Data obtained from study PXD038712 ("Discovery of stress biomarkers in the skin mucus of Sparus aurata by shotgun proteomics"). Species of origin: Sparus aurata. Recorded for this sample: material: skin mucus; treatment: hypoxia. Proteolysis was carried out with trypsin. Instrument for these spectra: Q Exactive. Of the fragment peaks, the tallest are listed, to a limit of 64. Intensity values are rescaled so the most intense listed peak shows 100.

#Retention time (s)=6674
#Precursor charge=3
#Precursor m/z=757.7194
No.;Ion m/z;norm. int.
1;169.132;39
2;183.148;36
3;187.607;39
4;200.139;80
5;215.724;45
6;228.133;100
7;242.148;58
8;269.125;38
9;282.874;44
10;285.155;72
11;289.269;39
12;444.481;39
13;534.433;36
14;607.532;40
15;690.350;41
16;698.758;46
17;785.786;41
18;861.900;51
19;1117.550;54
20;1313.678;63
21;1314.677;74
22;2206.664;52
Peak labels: y9+ (1117.550) | y11+ (1313.678) | b2+ (228.133) | b3+ (285.155) | a2+ (200.139) | y11+ isotope (1314.677)
Proposed sequence: NLGVVMENTPVTFEDVTIHR
Match confidence: tentative, 60%